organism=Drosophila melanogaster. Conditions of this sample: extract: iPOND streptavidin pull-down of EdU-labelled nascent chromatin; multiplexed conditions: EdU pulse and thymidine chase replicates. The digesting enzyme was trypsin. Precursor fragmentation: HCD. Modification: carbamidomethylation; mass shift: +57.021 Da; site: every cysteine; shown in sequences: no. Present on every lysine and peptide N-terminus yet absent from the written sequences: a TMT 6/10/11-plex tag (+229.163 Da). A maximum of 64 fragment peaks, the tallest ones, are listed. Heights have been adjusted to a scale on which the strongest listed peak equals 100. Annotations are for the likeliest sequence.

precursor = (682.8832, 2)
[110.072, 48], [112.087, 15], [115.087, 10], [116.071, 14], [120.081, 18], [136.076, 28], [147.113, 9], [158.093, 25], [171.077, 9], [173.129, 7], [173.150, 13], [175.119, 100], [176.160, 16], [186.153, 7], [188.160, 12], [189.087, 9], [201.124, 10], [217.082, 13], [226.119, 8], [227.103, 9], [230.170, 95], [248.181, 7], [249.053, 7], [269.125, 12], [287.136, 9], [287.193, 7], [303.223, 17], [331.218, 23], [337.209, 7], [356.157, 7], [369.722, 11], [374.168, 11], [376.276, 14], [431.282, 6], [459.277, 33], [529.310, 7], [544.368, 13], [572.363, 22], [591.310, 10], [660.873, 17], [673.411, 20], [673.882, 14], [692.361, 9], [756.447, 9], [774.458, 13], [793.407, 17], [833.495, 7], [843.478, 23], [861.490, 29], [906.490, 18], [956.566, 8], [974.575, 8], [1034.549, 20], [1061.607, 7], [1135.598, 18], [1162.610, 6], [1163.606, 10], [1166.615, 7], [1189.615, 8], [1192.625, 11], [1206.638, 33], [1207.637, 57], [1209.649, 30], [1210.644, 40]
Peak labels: 175.12: y1+ +R, 591.31: y5+, 692.36: y6+ +T, 793.41: y7+ +T, 906.49: y8+ +L, 1034.55: y9+ +Q, 331.22: b1+ +T, 459.28: b2+ +Q, 572.36: b3+ +L, 673.41: b4+ +T, 774.46: b5+ +T, 861.49: b6+ +S, 974.58: b7+ +L, 1061.61: b8+ +S, 158.09: y1-NH3+, 287.14: y2-NH3+, 374.17: y3-NH3+, 756.45: b5-H2O+, 843.48: b6-H2O+, 956.57: b7-H2O+, 303.22: a1+, 431.28: a2+, 544.37: a3+, 833.50: a6+, 673.88: precursor-H2O++, 171.08: internal TS-H2O, 173.13: internal SL-CO, 189.09: internal TS, 201.12: internal SL, 217.08: internal SE, 112.09: immonium R-NH3, 230.17: cleaved tag
Best hit: TQLTTSLSER
Confidence: 99%
Intensity explained: 55%
Bonds covered: 9 of 9
Protein match: Dynactin subunit 1 (DCTN1-p150, P13496)
Protein positions: 123-132
Taxon: Drosophila melanogaster
Residues the ladder does not order: none